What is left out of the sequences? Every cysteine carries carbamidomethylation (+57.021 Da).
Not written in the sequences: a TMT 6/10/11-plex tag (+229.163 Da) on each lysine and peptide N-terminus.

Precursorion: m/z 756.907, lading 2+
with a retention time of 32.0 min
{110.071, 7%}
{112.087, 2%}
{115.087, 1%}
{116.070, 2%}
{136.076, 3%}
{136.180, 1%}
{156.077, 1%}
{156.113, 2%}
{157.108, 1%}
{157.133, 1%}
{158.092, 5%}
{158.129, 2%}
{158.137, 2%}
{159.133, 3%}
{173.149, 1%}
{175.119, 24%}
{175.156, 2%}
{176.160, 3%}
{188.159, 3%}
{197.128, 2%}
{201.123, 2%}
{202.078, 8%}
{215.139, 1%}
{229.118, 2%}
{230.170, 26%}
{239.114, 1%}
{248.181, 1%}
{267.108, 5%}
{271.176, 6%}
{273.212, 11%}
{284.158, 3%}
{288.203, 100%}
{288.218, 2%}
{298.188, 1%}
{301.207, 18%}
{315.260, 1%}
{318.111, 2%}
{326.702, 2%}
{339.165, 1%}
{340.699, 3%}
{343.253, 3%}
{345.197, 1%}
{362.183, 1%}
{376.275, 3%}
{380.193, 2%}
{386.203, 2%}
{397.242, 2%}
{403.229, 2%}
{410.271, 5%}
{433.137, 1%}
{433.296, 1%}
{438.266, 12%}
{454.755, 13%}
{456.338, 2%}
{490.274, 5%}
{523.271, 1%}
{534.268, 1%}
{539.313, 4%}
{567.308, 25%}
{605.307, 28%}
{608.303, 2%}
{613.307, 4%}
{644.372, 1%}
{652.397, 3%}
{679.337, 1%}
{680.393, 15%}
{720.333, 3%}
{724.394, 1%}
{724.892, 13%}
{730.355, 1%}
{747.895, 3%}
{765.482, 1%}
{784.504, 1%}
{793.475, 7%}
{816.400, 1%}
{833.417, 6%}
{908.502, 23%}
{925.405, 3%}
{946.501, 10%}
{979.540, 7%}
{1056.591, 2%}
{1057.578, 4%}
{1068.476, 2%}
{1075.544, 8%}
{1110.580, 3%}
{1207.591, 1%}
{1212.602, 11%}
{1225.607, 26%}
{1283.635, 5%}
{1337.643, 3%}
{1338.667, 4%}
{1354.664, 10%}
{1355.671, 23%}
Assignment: AHEILDAMDLR (99%)
Modifications: only the fixed ones
Elemental formula: C62[13C]4H110N17[15N]O20S
Backbone bonds with an ion: 10 of 10
Protein: TIGR02452 family protein (EU348_19295, A0A411DU71)
Neutral mass: 1511.799 Da
Residues the ladder does not order: none
Peak labels:
175.119 y1
288.203 y2
403.229 y3
534.268 y4
605.307 y5
720.333 y6
833.417 y7
946.501 y8
1075.544 y9
1212.602 y10
301.207 b1
438.266 b2
567.308 b3
680.393 b4
793.475 b5
397.242 b5²⁺
908.502 b6
454.755 b6²⁺
979.540 b7
490.274 b7²⁺
1110.580 b8
1225.607 b9
613.307 b9²⁺
157.108 y1-H2O
158.092 y1-NH3
271.176 y2-NH3
386.203 y3-NH3
1207.591 b9-H2O
273.212 a1
410.271 a2
539.313 a3
652.397 a4
765.482 a5
747.895 precursor-H2O²⁺
201.123 internal LD-CO
229.118 internal LD
239.114 internal HE-CO
267.108 internal HE
318.111 internal DAM
362.183 internal HEI-H2O
380.193 internal HEI
433.137 internal DAMD
110.071 imm H
112.087 imm R-NH3
230.170 tag ion

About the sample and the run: The origin of the sample is Chryseobacterium sp. P567. Recorded for this sample: strain: WX1; material: cells; time: 24 h; medium: doxycycline degradation medium. Protein cleavage by trypsin. How were the spectra acquired? On Orbitrap Exploris 480, using HCD.